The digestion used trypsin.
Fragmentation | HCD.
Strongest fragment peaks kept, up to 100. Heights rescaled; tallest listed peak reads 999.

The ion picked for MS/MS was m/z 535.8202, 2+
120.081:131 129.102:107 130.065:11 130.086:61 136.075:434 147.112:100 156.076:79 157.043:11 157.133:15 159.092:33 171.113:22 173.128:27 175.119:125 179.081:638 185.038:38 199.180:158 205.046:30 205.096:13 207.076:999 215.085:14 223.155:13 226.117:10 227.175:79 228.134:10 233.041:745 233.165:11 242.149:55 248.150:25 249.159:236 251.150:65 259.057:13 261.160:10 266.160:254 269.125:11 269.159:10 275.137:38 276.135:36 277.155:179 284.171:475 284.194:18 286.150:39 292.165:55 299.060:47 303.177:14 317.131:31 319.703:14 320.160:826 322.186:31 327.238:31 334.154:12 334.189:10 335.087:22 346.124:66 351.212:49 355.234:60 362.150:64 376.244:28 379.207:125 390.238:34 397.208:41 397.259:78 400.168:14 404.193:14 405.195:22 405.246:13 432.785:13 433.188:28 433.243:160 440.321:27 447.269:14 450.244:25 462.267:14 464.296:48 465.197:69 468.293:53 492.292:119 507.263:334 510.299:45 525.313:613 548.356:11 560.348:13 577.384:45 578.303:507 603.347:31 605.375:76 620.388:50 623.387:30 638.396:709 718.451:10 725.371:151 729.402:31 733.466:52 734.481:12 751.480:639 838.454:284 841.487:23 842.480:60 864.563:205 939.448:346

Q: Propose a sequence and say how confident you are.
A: [Carbamyl]-YLLLGAIHK (0.99)

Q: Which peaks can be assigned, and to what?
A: 207.076 [b1], 320.160 [b2], 638.396 [y6], 751.480 [y7], 179.081 [a1], 525.313 [y5], 284.171 [y2], 136.075 [imm. Y], 266.160 [y2-H2O], 864.563 [y8], 433.243 [b3], 199.180 [internal-LL-CO], 379.207 [internal-GAIH], 129.102 [y1-H2O], 147.112 [y1], 227.175 [internal-LL], 251.150 [internal-IH], 130.086 [y1-NH3], 355.234 [internal-LLGA], 242.149 [internal-LGA], 292.165 [a2], 468.293 [y4], 603.347 [b5], 322.186 [internal-AIH], 376.244 [y7^2+], 171.113 [internal-LG], 284.194 [internal-LLG], 319.703 [y6^2+], 223.155 [internal-IH-CO], 432.785 [y8^2+], 405.246 [a3]

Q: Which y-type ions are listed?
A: y1, y2, y4, y5, y6, y7 and y8.